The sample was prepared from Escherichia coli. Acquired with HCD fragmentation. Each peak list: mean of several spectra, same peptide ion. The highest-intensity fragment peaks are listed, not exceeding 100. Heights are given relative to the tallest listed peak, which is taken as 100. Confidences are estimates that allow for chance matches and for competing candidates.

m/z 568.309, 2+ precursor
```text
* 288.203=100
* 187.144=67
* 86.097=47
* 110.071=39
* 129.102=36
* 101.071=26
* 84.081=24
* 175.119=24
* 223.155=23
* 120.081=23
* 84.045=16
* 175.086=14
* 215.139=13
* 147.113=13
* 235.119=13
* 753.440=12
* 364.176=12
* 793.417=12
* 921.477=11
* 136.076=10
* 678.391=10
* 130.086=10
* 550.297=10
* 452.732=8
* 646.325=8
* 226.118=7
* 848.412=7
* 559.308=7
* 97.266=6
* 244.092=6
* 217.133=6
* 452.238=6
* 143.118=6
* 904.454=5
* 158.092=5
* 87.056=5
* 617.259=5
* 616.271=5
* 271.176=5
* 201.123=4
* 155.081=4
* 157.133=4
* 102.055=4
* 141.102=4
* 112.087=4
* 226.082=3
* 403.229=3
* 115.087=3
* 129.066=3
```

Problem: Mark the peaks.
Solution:
m/z 175.119: y1 +R
m/z 288.203: y2 +L
m/z 403.229: y3 +D
m/z 550.297: y4 +F
m/z 678.391: y5 +K
m/z 793.417: y6 +D
m/z 921.477: y7 +Q
m/z 215.139: b2 +TL
m/z 848.412: b7
m/z 158.092: y1-NH3
m/z 271.176: y2-NH3
m/z 904.454: y7-NH3
m/z 452.238: y7-H2O 2+
m/z 452.732: y7-NH3 2+
m/z 187.144: a2
m/z 244.092: internal QD
m/z 84.045: imm. Q-NH3
m/z 84.081: imm. K-NH3
m/z 86.097: imm. L/I
m/z 101.071: imm. Q
m/z 112.087: imm. R-NH3
m/z 120.081: imm. F

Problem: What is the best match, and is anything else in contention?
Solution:
1. TLQDKFDLR 99%

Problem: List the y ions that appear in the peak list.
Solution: y1, y2, y3, y4, y5, y6 and y7.

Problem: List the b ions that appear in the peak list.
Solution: b2 and b7.

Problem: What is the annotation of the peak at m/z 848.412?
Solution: mz=848.412; ion=b7; description=the first 7 residues (TLQDKFD), charge 1+